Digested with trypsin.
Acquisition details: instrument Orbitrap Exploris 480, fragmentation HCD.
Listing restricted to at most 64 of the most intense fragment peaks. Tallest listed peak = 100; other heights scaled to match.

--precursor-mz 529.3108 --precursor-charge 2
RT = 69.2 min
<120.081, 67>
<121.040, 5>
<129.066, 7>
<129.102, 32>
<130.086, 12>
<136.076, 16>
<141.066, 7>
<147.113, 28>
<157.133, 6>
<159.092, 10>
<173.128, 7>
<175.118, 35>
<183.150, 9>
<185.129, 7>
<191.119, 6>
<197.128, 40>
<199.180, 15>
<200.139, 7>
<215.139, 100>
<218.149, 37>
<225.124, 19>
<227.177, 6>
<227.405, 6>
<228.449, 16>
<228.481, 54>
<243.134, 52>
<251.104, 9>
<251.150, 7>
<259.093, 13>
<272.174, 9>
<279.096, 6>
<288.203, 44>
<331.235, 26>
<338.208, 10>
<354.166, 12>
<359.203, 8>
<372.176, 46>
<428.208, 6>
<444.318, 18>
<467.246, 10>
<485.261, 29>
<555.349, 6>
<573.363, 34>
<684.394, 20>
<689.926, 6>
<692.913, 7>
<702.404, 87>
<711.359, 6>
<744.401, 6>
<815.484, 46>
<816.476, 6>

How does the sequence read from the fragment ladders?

The precursor at m/z 529.3108 with charge 2+ has a neutral mass of 1056.607 Da.

y series from the C-terminal end, starting value H2O + H+ (19.018):
y1 147.113: +128.095 = K
y2 218.149: +71.036 = A
y3 331.235: +113.086 = L/I
y4 444.318: +113.083 = L/I
y5 573.363: +129.045 = E
y6 702.404: +129.041 = E
y7 815.484: +113.080 = L/I
Last y ion to MH+: 242.13 = a mass that would fit E + L/I, or K + N

Stepping through the b ions from the N-terminus, beginning from a proton (1.007):
b2 243.134: +242.127 = a mass that would fit E + L/I, or K + N
b4 485.261: +242.127 = a mass that would fit E + L/I, or K + N

That gives [gap 242.127]LEELLAK; these steps do not settle the rest. I and L are not distinguished.

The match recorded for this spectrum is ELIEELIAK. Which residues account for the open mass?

242.127 Da is EL, whose residues add up to 242.127.
Peptide mass: 1056.607 Da (calculated).

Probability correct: 0.99
Labelled peaks: 215.14 a2, 702.40 y6, 243.13 b2, 372.18 IEE internal, 815.48 y7, 218.15 y2, 573.36 y5, 129.10 y1-H2O, 485.26 b4, 147.11 y1, 331.24 y3, 684.39 y6-H2O, 225.12 b2-H2O, 444.32 y4, 199.18 LI-CO internal, 259.09 EE internal, 130.09 y1-NH3, 354.17 IEE-H2O internal, 467.25 b4-H2O, 338.21 b3-H2O, 185.13 IA internal, 200.14 y2-H2O, 227.18 LI internal, 555.35 y5-H2O, 157.13 IA-CO internal